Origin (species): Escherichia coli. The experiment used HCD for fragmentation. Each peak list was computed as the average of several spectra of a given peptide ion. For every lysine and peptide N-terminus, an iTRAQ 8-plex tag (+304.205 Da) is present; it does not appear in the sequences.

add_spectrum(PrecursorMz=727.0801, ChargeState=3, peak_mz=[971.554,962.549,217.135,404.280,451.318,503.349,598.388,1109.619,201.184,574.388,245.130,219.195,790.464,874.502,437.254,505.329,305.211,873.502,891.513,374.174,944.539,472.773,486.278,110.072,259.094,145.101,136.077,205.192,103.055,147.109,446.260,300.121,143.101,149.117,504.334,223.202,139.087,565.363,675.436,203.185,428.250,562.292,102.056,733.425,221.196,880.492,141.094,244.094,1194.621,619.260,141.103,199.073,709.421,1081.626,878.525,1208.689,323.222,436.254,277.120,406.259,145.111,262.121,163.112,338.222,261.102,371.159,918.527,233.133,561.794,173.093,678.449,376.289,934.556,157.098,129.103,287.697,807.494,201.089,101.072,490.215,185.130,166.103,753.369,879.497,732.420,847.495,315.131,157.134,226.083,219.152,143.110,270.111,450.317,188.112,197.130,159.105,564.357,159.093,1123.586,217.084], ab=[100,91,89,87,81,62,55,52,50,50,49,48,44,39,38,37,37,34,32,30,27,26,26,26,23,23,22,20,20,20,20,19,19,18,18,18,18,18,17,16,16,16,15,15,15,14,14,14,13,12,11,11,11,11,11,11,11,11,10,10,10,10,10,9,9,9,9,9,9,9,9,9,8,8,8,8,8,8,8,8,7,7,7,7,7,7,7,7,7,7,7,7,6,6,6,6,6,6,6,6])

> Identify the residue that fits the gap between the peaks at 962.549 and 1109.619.
A gap of 147.070 fits phenylalanine (F), residue mass 147.068.

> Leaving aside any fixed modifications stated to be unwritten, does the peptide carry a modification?
No reportable modification.

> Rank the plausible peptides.
VVATDTAFVPFEFK
Match confidence: 99%
Other candidates: none in contention

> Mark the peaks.
102.056,imm E
145.101,internal AT-CO
173.093,internal AT
197.130,internal VP
199.073,internal TD-H2O
217.084,internal TD
217.135,internal PF-CO
245.130,internal PF
277.120,internal FE
305.211,tag ion
374.174,internal PFE
376.289,a1
404.280,b1
451.318,y1
486.278,y5++
503.349,b2
574.388,b3
598.388,y2
675.436,b4
709.421,y3-H2O
790.464,b5
873.502,b6-H2O
874.502,y4
891.513,b6
934.556,a7
944.539,b7-H2O
962.549,b7
971.554,y5
1081.626,a8
1109.619,b8
1208.689,b9

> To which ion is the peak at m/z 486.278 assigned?
The peak at m/z 486.278 is y5++: the last 5 residues (PFEFK), charge 2+.

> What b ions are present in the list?
b1, b2, b3, b4, b5, b6, b7, b8 and b9.

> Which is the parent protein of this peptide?
Glutamine-binding periplasmic protein (glnH, P0AEQ3), residues 28 to 41.